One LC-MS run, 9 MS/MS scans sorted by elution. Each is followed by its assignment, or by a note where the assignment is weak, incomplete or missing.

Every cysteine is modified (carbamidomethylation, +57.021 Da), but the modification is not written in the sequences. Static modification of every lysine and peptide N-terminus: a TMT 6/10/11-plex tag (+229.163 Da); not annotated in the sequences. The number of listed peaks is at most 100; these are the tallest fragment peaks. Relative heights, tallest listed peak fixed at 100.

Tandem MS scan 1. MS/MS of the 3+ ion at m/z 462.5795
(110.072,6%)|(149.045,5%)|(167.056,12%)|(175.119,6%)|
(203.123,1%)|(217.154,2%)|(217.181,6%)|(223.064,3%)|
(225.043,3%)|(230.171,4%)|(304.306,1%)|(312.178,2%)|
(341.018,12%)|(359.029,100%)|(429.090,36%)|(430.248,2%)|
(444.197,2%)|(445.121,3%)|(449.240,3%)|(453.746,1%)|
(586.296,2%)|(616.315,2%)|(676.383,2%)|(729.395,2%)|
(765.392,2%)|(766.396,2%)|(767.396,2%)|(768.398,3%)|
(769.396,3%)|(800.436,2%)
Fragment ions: 175.119 y1 +R, 312.178 y2 +H, 449.240 y3 +H, 586.296 y4 +H, 430.248 b2 +EA, 616.315 b4 +GE, 729.395 b5 +L, 800.436 b6 +A, 110.072 Imm-H, 230.171 intact tag
First choice: EAGELAHHHR [90%]
Molecular formula: C56[13C]4H93N20[15N]O17 | Precursor error: +0.3 ppm | Protein's organism: Rattus norvegicus

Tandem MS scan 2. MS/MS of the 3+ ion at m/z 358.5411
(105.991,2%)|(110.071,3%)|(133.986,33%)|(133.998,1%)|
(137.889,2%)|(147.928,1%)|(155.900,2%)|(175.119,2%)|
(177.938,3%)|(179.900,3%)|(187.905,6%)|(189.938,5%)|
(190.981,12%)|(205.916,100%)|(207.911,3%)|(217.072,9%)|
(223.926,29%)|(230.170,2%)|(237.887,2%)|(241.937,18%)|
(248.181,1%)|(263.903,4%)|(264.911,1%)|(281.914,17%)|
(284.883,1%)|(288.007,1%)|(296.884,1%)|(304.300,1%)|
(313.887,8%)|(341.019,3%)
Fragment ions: no assignments
First choice: no reliable match

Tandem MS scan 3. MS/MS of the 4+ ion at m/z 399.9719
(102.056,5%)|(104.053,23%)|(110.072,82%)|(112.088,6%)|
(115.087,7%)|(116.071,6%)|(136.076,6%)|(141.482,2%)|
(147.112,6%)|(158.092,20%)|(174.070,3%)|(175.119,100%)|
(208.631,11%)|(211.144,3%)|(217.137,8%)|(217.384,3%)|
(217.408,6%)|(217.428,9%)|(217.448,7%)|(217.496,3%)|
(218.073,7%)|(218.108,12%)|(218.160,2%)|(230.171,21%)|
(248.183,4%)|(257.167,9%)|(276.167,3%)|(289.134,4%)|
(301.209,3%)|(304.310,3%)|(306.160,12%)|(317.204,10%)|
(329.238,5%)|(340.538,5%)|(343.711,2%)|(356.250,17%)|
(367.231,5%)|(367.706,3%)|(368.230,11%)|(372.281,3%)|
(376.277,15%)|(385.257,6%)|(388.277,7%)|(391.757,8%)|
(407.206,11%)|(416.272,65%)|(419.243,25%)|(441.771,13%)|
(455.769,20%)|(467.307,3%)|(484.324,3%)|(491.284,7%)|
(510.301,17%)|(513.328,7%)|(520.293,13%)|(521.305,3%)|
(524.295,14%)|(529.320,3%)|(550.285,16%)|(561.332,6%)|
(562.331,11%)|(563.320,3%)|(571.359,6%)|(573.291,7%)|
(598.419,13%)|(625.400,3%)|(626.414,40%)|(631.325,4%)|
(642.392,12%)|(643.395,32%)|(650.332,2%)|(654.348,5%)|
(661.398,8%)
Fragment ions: 175.119 y1 +R, 306.160 y2 +M, 419.243 y3 +L, 550.285 y4 +M, 329.238 b1 +V, 529.320 b3 +AE, 455.769 b6++ +RPQ, 524.295 b7++ +H, 158.092 y1-NH3, 289.134 y2-NH3, 372.281 a2, 102.056 Imm-E, 104.053 Imm-M, 110.072 Imm-H, 112.088 Imm-R-NH3, 230.171 intact tag
First choice: VAERPQHMLMR [80%]

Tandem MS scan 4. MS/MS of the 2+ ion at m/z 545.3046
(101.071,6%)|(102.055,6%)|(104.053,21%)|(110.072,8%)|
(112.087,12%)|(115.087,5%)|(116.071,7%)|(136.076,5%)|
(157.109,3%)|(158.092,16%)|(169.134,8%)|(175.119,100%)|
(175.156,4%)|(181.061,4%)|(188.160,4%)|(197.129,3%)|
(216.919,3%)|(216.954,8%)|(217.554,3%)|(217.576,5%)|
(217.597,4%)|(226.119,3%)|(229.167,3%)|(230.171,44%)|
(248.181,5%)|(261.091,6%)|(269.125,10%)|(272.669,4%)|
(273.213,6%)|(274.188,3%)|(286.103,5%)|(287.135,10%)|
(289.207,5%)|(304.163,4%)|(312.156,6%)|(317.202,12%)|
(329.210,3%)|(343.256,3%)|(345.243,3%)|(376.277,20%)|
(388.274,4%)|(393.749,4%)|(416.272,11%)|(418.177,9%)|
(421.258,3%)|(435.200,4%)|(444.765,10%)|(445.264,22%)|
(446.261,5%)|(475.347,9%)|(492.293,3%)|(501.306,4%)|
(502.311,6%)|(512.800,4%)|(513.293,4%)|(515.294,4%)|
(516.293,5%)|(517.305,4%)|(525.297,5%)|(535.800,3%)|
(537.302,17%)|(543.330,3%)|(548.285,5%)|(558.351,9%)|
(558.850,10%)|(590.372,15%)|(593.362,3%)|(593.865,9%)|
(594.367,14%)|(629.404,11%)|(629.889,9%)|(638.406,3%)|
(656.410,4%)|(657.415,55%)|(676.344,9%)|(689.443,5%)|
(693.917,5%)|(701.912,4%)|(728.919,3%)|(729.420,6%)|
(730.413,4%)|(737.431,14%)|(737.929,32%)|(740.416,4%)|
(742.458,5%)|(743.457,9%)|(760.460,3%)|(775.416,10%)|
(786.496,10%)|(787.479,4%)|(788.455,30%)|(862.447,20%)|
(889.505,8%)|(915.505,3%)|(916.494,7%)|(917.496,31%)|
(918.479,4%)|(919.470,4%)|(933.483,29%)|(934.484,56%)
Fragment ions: no assignments
First choice: no confident match

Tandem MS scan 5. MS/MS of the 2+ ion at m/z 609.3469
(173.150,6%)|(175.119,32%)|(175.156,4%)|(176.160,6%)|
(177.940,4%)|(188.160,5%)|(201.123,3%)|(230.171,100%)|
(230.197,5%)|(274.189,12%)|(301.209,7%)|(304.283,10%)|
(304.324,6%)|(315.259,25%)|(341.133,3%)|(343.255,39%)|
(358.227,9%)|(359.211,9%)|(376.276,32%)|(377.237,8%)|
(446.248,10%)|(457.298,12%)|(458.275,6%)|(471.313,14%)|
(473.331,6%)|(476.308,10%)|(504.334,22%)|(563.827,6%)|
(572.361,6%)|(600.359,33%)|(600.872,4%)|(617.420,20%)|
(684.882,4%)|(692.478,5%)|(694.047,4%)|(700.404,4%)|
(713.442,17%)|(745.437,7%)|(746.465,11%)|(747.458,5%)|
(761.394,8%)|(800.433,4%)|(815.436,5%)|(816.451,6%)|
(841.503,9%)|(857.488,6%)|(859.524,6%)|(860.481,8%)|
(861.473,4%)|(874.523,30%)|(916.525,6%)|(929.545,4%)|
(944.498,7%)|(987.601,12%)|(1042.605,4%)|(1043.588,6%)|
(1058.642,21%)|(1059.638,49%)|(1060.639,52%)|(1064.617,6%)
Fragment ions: no assignments
First choice: unknown

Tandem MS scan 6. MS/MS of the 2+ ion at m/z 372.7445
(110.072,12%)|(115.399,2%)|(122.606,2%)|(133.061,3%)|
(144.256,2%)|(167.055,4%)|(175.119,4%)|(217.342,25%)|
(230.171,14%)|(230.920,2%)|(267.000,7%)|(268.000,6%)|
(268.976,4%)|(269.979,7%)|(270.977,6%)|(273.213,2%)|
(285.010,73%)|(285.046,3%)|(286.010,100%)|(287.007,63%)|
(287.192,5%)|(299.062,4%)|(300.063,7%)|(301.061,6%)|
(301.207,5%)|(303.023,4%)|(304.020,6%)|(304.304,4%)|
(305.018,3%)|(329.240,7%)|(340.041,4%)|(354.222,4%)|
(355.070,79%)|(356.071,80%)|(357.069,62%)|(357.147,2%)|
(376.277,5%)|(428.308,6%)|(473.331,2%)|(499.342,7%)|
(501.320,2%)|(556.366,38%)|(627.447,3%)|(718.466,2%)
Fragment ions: no assignments
First choice: not identified

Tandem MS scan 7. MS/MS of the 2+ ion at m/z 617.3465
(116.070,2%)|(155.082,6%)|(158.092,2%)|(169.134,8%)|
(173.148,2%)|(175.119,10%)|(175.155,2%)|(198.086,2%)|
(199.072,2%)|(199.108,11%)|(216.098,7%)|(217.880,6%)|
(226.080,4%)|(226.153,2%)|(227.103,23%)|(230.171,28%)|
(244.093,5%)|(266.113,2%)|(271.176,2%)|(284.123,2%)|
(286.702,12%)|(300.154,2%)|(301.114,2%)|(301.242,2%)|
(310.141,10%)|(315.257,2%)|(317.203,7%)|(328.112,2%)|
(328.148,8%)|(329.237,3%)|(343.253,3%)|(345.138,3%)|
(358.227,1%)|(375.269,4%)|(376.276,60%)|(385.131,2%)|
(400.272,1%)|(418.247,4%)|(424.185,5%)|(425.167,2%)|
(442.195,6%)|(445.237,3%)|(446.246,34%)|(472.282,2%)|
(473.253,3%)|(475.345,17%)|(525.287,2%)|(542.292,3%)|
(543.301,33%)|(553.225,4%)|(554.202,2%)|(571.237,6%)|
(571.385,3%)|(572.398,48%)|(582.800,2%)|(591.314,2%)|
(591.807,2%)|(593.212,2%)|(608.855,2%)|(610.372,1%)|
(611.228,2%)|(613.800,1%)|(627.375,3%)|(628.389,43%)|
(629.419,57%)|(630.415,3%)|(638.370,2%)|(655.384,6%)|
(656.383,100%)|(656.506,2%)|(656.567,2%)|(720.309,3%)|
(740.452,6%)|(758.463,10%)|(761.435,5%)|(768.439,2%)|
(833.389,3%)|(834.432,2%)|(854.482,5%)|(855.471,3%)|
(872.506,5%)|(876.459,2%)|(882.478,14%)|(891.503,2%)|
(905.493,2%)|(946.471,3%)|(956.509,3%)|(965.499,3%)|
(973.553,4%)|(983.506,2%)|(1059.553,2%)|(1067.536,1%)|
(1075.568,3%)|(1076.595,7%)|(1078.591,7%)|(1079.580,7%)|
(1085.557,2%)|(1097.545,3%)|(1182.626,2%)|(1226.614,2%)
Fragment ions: 175.119 y1 +R, 761.435 y6, 876.459 y7 +D, 358.227 b1 +Q, 473.253 b2 +D, 720.309 b4 +SC, 833.389 b5 +I, 946.471 b6 +L, 1059.553 b7 +L, 158.092 y1-NH3, 271.176 y2-NH3, 230.171 intact tag
First choice: QDSCILLR [70%]

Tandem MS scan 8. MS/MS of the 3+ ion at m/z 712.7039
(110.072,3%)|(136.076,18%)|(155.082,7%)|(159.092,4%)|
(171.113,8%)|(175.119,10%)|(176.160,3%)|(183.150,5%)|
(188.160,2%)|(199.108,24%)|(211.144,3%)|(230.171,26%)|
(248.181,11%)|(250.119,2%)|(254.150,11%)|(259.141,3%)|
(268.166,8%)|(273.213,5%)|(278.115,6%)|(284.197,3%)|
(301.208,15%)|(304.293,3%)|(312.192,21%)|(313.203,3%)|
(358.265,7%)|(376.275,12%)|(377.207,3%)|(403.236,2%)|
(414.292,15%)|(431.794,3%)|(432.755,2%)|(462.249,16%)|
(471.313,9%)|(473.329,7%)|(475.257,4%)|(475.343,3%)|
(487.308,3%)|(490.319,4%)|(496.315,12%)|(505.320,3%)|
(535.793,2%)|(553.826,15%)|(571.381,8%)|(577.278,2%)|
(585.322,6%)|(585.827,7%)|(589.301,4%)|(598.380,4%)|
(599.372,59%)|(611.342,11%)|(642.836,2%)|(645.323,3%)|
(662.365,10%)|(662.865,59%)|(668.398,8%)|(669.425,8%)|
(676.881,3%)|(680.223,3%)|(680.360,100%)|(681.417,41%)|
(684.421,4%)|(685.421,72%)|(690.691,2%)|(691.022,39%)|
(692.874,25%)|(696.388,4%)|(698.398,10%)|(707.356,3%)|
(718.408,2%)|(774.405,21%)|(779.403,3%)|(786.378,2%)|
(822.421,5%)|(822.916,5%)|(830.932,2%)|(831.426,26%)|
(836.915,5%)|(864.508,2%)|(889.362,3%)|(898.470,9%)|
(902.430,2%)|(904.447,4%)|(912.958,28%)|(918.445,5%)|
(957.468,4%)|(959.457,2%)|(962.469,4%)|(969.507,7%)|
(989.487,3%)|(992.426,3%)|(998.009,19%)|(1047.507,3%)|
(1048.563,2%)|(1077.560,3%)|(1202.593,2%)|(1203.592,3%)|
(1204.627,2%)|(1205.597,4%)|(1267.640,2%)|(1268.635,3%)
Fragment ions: no assignments
First choice: no reliable match

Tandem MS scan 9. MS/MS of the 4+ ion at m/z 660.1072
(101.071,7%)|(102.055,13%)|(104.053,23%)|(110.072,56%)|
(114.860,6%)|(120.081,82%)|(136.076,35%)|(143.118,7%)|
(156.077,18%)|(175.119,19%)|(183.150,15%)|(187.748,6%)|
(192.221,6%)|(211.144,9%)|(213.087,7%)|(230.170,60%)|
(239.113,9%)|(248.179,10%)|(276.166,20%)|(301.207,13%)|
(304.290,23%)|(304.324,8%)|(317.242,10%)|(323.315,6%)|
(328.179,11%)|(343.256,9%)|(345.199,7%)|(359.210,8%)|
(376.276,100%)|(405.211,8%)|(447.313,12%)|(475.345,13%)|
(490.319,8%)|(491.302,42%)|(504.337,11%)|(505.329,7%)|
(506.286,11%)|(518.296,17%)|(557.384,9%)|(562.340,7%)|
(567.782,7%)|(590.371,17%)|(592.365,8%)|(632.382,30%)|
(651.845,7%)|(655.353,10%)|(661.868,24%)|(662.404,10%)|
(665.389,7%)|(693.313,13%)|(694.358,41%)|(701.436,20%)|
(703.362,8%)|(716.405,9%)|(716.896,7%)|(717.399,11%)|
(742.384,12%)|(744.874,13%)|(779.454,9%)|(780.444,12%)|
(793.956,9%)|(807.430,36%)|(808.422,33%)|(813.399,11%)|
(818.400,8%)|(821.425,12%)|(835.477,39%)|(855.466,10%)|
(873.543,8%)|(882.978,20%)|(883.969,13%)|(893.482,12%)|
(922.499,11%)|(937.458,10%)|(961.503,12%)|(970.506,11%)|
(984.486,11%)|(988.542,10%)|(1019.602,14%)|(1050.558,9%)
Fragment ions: no assignments
First choice: not identified

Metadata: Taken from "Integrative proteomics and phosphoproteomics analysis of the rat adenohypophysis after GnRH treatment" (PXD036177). Derived from Rattus norvegicus. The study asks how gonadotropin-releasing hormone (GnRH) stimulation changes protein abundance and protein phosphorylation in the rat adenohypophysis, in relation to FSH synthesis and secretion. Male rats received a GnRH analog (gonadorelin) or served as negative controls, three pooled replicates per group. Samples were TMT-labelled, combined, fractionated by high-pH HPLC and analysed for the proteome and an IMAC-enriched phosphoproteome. Sample conditions: material: adenohypophysis; multiplexed conditions: negative control and GnRH (gonadorelin) treated. Digestion enzyme: trypsin. The spectra come from Q Exactive HF, and fragmentation was by HCD.